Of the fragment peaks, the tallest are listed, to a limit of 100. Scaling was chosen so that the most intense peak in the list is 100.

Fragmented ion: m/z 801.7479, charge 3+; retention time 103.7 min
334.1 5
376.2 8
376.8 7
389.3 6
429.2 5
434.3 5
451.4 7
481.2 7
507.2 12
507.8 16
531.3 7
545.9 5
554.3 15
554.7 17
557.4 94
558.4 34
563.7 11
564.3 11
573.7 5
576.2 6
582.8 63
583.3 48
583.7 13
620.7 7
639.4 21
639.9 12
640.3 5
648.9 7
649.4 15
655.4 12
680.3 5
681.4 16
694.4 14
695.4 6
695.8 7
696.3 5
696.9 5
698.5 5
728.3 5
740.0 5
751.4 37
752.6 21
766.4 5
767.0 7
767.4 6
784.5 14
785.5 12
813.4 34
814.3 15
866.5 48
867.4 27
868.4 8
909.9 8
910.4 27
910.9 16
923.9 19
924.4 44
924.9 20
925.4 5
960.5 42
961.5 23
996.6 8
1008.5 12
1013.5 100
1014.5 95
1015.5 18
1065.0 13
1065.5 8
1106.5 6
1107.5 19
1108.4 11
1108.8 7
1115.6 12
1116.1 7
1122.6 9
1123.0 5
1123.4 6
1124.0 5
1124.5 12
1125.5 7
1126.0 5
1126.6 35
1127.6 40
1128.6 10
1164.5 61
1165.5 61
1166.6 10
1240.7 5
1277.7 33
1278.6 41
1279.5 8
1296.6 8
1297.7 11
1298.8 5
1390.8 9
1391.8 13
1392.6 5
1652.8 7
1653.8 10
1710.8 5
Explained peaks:
- 389.3: y3 +LTR
- 557.4: y5 +PA
- 694.4: y6 +H
- 751.4: y7 +G
- 866.5: y8 +D
- 1013.5: y9 +F
- 507.2: y9 2+
- 1126.6: y10 +I
- 563.7: y10 2+
- 1296.6: y12 +GL
- 648.9: y12 2+
- 434.3: b1 +(tmtpro)-E
- 698.5: b3 +TY
- 813.4: b4 +D
- 960.5: b5 +F
- 1107.5: b6 +F
- 554.3: b6 2+
- 1164.5: b7 +G
- 582.8: b7 2+
- 1277.7: b8 +L
- 639.4: b8 2+
- 1390.8: b9 +I
- 695.8: b9 2+
- 1652.8: b11 +FD
- 924.4: b13 2+ +GH
- 1008.5: b15 2+ +PA
- 1065.0: b16 2+ +L
- 680.3: b3-H2O
- 376.2: y7 2+ or y10 3+
- 558.4: y5 isotope
- 695.4: y6 isotope
- 752.6: y7 isotope
- 814.3: b4 isotope
- 867.4: y8 isotope
- 961.5: b5 isotope
- 1108.4: b6 isotope
Match: (tmtpro)-ETYDFFGLIFDGHPALTR (secure, 99%)
Molecular formula: C107[13C]7H164N24[15N]2O31; Precursor error: -0.5 ppm; Bond coverage: 14 of 17; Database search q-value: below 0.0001; Protein: NADH-quinone oxidoreductase subunit C (nuoC, A0ABY3WJ96); Position in protein: 192-209; Taxon: Streptomyces formicae; Precursor neutral mass: 2402.222 Da; Order taken from the database: T2-Y3, P14-A15, T17-R18

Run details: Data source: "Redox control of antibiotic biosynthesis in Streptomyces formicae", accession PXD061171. The sample is from Streptomyces formicae. Experimental condition: material: whole-cell biomass; medium: SFM agar; time: 5 days growth. Enzyme: trypsin. MS2 spectra: CID, acquired on Orbitrap Eclipse. The fragment scans are low resolution (about ±0.5 m/z).